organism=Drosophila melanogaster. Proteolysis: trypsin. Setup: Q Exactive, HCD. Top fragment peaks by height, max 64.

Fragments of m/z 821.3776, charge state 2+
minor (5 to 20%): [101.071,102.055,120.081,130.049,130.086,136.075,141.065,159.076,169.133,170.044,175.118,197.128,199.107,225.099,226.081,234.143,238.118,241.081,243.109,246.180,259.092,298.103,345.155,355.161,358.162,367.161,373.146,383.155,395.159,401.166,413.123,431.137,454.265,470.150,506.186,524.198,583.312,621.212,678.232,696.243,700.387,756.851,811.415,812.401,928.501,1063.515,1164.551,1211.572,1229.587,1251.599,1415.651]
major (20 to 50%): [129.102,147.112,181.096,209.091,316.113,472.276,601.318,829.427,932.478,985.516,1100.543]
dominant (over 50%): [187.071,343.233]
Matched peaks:
a1	102.06
y1-H2O	129.10
y1-NH3	130.09
y1	147.11
internal GE-CO	159.08
internal PV-CO	169.13
internal GE	187.07
internal PV	197.13
a2	199.11
b2-H2O	209.09
internal EE-H2O	241.08
y2	246.18
internal EE	259.09
internal GEE-H2O	298.10
internal GEE	316.11
y3	343.23
internal EVE	358.16
b4-H2O	395.16
internal EDGV	401.17
internal GEED	431.14
y4-H2O	454.27
y4	472.28
b5-H2O	524.20
y5-H2O	583.31
y5	601.32
b7-H2O	696.24
y6	700.39
y14^2+	756.85
y7-H2O	811.42
y7-NH3	812.40
y7	829.43
y8	928.50
y9	985.52
y10	1100.54
y11-H2O	1211.57
y11	1229.59
y13	1415.65
Interpretation: EPGEEDGVEVEEPVK [99%]
Mods: none
Elemental formula: C69H108N16O30
Error: -0.7 ppm
Cleavages seen: 13 of 14
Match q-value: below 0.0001
From protein: G patch domain-containing protein 4 (Dmel\CG15561, Q9V9Z8)
Measured neutral mass: 1640.741 Da